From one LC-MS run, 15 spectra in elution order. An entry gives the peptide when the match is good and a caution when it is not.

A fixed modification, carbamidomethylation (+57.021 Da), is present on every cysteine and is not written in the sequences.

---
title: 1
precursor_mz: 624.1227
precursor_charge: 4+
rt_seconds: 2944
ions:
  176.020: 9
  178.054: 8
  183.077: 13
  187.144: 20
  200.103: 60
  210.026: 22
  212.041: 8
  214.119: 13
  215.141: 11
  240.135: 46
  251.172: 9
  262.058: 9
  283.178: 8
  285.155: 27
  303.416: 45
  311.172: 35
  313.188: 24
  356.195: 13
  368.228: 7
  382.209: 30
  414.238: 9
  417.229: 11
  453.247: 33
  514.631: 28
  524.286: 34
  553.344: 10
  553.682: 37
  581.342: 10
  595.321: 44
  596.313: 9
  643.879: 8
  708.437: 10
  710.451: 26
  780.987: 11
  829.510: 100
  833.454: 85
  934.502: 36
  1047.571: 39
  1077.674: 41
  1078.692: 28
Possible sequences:
1. APAAAAAAAAVPAAAAAKPAAKPAVAKPK (0.90)
Matched peaks: 710.451 -> y7, 1077.674 -> y11, 780.987 -> y17^2, 829.510 -> y18^2, 553.344 -> y18^3, 240.135 -> b3, 311.172 -> b4, 382.209 -> b5, 453.247 -> b6, 524.286 -> b7, 595.321 -> b8, 283.178 -> a4, 214.119 -> AAA internal, 285.155 -> AAAA internal, 313.188 -> AAAV internal, 368.228 -> AAKP internal

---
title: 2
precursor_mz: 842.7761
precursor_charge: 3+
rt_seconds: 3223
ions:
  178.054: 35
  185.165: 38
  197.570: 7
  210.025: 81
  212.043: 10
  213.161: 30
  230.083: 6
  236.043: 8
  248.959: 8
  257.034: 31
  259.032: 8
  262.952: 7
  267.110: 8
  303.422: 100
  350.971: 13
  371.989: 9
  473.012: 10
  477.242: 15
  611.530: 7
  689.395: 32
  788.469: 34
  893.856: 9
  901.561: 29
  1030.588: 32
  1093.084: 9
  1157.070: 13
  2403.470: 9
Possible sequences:
1. VLEDADMNKKDVHEIVLVGGSTR as its M+1 isotope (0.90)
Matched peaks: 477.242 -> y5, 689.395 -> y7, 788.469 -> y8, 901.561 -> y9, 1030.588 -> y10, 1157.070 -> y21^2, 213.161 -> b2, 185.165 -> a2

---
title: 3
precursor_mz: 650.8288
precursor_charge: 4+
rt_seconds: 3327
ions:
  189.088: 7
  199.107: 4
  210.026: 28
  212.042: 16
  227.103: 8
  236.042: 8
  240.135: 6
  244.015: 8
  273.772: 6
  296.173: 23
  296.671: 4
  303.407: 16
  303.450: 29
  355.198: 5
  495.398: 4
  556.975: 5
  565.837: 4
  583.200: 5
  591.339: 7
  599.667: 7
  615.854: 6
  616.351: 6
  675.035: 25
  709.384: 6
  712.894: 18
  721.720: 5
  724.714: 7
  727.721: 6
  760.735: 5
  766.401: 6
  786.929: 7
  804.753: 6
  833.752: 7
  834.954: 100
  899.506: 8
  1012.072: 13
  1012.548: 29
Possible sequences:
1. TSDDGTPEKPFGHALVAGIDRYPR as its M+1 isotope (0.90)
Matched peaks: 591.339 -> y4, 296.173 -> y4^2, 615.854 -> y11^2, 712.894 -> y13^2, 834.954 -> y15^2, 556.975 -> y15^3, 599.667 -> y16^3, 675.035 -> y18^3, 727.721 -> y20^3, 189.088 -> b2, 199.107 -> TP internal, 227.103 -> PE internal, 355.198 -> PEK internal, 616.351 -> y11^2 M+1

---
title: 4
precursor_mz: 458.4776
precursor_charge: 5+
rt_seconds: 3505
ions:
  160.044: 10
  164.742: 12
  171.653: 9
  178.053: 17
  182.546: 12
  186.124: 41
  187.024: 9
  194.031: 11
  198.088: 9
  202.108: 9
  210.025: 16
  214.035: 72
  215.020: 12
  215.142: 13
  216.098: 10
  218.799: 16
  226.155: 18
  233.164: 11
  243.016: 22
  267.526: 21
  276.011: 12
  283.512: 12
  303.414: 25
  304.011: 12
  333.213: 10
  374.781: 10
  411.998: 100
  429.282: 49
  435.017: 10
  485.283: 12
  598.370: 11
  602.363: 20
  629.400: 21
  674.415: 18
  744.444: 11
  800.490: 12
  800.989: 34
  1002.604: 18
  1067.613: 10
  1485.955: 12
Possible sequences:
1. LTNVFIIGKGNKPYISLPKGK as its M+1 isotope (0.85)
2. another sequence or form (0.15)
Matched peaks: 429.282 -> y4, 629.400 -> y6, 1002.604 -> y9, 800.490 -> y15^2, 215.142 -> b2, 186.124 -> y2-H2O, 800.989 -> y15^2 M+1

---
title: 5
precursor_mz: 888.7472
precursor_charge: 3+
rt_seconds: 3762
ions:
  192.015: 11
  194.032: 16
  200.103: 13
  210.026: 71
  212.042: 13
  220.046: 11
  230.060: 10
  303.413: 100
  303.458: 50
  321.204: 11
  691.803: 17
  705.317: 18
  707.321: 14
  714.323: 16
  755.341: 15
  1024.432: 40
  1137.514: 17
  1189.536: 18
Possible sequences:
1. QSYVNRDYYHTVLWMNEAMSR as its M+1 isotope (0.90)
Matched peaks: 707.321 -> y6, 1024.432 -> y8, 1137.514 -> y9, 1189.536 -> b9, 714.323 -> b11^2, 705.317 -> b11-H2O^2, 755.341 -> b12-NH3^2

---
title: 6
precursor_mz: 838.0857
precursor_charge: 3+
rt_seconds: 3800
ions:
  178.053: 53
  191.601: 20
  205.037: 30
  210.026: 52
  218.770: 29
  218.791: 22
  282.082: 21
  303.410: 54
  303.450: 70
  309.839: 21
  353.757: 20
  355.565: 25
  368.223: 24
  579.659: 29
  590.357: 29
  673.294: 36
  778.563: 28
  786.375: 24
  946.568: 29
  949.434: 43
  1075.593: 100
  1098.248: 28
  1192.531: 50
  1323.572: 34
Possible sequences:
1. TREGNDLYNEMIESGVISLKDK as its M+1 isotope (0.90)
Matched peaks: 590.357 -> y5, 946.568 -> y9, 1075.593 -> y10, 673.294 -> b6, 786.375 -> b7, 949.434 -> b8, 1192.531 -> b10, 1323.572 -> b11

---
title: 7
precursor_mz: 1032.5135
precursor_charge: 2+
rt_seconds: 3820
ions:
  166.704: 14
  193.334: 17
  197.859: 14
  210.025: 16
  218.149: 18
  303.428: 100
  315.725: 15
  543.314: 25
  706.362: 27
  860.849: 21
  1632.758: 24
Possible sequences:
1. TGGSKGFAFVEFEYPEVAK as its M+1 isotope (0.60)
2. another sequence or form (0.40)
Matched peaks: 218.149 -> y2, 543.314 -> y5, 706.362 -> b8

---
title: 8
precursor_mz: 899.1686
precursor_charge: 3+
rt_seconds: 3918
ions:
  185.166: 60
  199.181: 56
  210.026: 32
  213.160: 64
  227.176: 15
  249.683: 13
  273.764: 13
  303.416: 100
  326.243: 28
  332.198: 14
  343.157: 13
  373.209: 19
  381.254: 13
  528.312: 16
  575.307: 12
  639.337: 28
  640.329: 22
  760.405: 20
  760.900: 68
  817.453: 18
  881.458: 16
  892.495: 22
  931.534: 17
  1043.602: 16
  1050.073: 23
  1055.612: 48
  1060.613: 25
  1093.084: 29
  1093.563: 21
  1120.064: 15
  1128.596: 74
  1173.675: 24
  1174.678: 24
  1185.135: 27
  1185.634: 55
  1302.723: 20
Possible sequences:
1. LVLIASNTPALRKSEIEYYAMLAK as its M+1 isotope (0.60)
2. another sequence or form (0.40)
Matched peaks: 1093.084 -> y19^2, 1128.596 -> y20^2, 1185.135 -> y21^2, 213.160 -> b2, 326.243 -> b3, 1120.064 -> y20-NH3^2, 185.166 -> a2, 1185.634 -> y21^2 M+1

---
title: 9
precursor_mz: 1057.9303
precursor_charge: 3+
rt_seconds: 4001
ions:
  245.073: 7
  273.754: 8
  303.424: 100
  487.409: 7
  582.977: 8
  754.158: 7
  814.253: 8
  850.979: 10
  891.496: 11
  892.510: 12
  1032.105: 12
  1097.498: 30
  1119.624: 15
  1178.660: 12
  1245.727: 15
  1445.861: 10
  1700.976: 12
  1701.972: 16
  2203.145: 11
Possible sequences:
1. LISHAGSLTNLAKYPASTVQILGAEKALFR as its M+2 isotope (0.60)
2. another sequence or form (0.40)
Matched peaks: 891.496 -> y8, 1245.727 -> y11, 1445.861 -> y13, 1700.976 -> y16, 850.979 -> y16^2, 1032.105 -> y19^2, 1178.660 -> b12, 1701.972 -> y16 M+1

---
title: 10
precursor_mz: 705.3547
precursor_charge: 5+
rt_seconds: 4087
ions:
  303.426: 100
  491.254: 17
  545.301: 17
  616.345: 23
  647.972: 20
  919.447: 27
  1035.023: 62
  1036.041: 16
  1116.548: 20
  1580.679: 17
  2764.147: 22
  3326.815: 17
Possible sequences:
1. KKATVEDFPLCVHLVSDEYEQLSSEALEAGR as its M+2 isotope (0.60)
2. another sequence or form (0.40)
Matched peaks: 545.301 -> y5, 616.345 -> y6, 919.447 -> y9, 1035.023 -> b18^2, 1116.548 -> b19^2

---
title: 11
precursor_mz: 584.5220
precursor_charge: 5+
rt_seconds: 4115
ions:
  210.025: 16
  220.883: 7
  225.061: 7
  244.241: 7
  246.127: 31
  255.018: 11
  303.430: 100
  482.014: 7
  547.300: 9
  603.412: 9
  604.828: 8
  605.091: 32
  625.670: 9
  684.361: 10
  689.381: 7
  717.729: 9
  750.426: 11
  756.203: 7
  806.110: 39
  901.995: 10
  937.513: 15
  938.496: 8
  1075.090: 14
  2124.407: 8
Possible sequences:
1. NICLPAVFKAPIRPDVVNEVHQLMR as its M+2 isotope (0.90)
Matched peaks: 547.300 -> y4, 684.361 -> y5, 901.995 -> y15^2, 937.513 -> y16^2, 1075.090 -> y18^2, 806.110 -> y21^3

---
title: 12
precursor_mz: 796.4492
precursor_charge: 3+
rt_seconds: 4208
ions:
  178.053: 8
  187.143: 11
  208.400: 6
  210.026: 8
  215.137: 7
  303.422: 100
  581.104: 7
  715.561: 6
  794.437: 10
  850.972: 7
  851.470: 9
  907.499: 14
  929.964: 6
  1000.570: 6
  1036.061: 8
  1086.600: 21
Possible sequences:
1. TLTSGLLLVTGPFALNSCPLRR as its M+1 isotope (0.90)
Matched peaks: 1086.600 -> y9, 794.437 -> y14^2, 850.972 -> y15^2, 907.499 -> y16^2, 1036.061 -> y19^2, 215.137 -> b2, 187.143 -> a2, 851.470 -> y15^2 M+1

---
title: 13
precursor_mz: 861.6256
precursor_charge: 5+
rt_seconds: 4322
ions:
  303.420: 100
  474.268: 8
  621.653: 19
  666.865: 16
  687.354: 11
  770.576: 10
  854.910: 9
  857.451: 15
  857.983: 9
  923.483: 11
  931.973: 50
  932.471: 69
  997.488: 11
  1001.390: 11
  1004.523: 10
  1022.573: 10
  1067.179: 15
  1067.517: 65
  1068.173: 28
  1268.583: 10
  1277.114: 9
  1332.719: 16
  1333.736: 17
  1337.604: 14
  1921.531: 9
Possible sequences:
1. IGYNPAAVAFVPISGWHGDN(deam)MLEPSTNMPWFKGWKVER as its M+1 isotope (0.30)
2. IGYNPAAVAFVPISGWHGDNMLEPSTNMPWFKGWKVER as its M+2 isotope (0.15)
3. IGYNPAAVAFVPISGWHGDNMLEPSTN(deam)MPWFKGWKVER as its M+1 isotope (0.15)
4. another sequence or form (0.40)
Either deamidation, or the instrument picked a heavier isotope.
Matched peaks (first sequence): 1332.719 -> y10, 666.865 -> y10^2, 931.973 -> y15^2, 621.653 -> y15^3, 1067.517 -> y27^3, 687.354 -> b7, 857.451 -> b9, 1004.523 -> b10, 932.471 -> y15^2 M+1

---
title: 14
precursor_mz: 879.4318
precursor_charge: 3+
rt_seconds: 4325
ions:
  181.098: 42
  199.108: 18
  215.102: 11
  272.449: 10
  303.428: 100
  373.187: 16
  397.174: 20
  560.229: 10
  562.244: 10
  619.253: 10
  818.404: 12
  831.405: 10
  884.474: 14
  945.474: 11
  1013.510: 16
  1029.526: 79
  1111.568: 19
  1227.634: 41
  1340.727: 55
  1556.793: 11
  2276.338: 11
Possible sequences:
1. TDPTYPAGFMDVITIEKTGEFFR as its M+1 isotope (0.90)
Matched peaks: 884.474 -> y7, 1013.510 -> y8, 1227.634 -> y10, 1340.727 -> y11, 945.474 -> y16^2, 1029.526 -> y18^2, 397.174 -> b4-H2O, 560.229 -> b5-H2O, 181.098 -> PT-H2O internal, 199.108 -> PT internal, 215.102 -> DV internal, 373.187 -> PAGF internal, 619.253 -> PAGFMD internal

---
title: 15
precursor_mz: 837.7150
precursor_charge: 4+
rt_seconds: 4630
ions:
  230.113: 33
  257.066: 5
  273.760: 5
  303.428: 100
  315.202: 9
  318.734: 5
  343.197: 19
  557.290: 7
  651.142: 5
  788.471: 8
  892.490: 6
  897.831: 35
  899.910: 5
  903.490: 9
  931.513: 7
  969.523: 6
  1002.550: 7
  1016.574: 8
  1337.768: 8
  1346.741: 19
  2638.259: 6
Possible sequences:
1. TGAIVDVPVGNELLGRVVDALGNAIDGKGAINTK as its M+1 isotope (0.30)
2. TGAIVDVPVGN(deam)ELLGRVVDALGNAIDGKGAINTK (0.15)
3. TGAIVDVPVGNELLGRVVDALGN(deam)AIDGKGAINTK (0.15)
4. another sequence or form (0.40)
Either deamidation, or the instrument picked a heavier isotope.
Matched peaks (first sequence): 903.490 -> y9, 1016.574 -> y10, 897.831 -> y27^3, 230.113 -> b3, 343.197 -> b4, 557.290 -> b6, 315.202 -> a4

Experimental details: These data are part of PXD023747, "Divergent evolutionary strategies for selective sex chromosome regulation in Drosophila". The material is from Drosophila virilis. The sample: treatment: FLAG pull-down of MSL2vir-FLAG; extract: anti-FLAG affinity purification, on-bead tryptic digest. Protein cleavage by trypsin. MS/MS on Q Exactive HF, fragmentation by HCD.